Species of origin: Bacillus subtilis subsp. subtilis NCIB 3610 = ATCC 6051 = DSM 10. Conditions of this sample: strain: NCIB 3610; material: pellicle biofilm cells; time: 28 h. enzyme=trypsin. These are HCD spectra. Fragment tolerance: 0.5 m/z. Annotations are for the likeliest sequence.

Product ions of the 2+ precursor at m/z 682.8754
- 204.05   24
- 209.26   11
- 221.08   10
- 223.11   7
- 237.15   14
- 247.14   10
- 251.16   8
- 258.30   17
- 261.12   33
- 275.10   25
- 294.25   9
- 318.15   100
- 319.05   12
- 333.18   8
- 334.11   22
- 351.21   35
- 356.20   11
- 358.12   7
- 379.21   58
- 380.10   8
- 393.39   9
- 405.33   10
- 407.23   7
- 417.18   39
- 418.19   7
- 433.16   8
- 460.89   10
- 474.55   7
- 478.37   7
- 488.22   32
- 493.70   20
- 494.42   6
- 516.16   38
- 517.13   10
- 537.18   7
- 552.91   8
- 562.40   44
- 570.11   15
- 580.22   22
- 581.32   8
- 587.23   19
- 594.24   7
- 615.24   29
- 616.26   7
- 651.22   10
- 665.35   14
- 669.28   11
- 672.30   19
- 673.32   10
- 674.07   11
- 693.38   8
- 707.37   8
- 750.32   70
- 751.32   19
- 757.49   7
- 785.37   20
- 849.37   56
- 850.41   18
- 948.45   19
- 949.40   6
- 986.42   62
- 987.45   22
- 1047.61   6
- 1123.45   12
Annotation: 204.05 is y2, 261.12 is y3, 318.15 is y4, 379.21 is b4, 380.10 is b4 13C, 393.39 is b8^2, 417.18 is y5, 418.19 is y5 13C, 488.22 is a5, 493.70 is y10^2, 516.16 is b5, 517.13 is b5 13C, 552.91 is b11^2, 562.40 is y11^2, 580.22 is y6, 581.32 is y6 13C, 587.23 is a6, 615.24 is b6, 616.26 is b6 13C, 672.30 is b7, 673.32 is b7 13C, 674.07 is parent-H2O^2, 693.38 is y7, 750.32 is y8, 751.32 is y8 13C, 785.37 is b8, 849.37 is y9, 850.41 is y9 13C, 948.45 is b9, 949.40 is b9 13C, 986.42 is y10, 987.45 is y10 13C, 1047.61 is b10, 1123.45 is y11
Leading candidate: GAIHHVGLYVGGGK (99%)
PTMs: none; Matched intensity: 72%; Bond coverage: 10 of 13